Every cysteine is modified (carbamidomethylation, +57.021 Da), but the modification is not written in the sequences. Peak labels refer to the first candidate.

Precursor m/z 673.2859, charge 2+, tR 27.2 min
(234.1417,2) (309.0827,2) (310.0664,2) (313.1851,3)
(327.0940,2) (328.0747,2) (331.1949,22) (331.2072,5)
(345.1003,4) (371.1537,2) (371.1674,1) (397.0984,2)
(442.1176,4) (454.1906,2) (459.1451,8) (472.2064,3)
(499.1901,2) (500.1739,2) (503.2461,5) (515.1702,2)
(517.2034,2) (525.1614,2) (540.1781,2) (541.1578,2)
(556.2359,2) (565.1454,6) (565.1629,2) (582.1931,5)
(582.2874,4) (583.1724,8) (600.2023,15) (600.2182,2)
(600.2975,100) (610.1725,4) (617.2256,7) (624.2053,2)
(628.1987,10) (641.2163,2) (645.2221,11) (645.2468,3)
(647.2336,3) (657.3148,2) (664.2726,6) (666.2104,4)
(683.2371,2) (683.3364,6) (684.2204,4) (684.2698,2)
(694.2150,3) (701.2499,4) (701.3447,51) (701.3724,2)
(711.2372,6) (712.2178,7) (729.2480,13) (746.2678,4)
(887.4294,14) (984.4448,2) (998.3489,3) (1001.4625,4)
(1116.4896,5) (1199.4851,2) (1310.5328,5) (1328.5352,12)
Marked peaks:
234.1417  y2
313.1851  y3-H2O
327.0940  b3-H2O
328.0747  b3-NH3
331.1949  y3
345.1003  b3
371.1537  internal-TPGD
442.1176  b4-NH3
454.1906  internal-PGDPS
459.1451  b4
503.2461  y5
517.2034  internal-DNWT
582.2874  y6-H2O
600.2975  y6
617.2256  a5
628.1987  b5-NH3
645.2221  b5
664.2726  precursor-H2O++
683.3364  y7-H2O
701.3447  y7
729.2480  b6-NH3
746.2678  b6
887.4294  y8
984.4448  y9-NH3
998.3489  b9-NH3
1001.4625  y9
1116.4896  y10
Interpretation: DNDNWTPGDPSK, 99%
Molecular formula: C56H80N16O23
Theoretical neutral mass: 1344.5582 Da
Share of listed intensity explained: 69%
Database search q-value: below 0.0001
Observed mass: 1344.557 Da
Stretches of unproven order: D1-N2, G8-D9, S11-K12

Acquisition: Digestion was done with trypsin. The mass spectrometer was timsTOF Pro.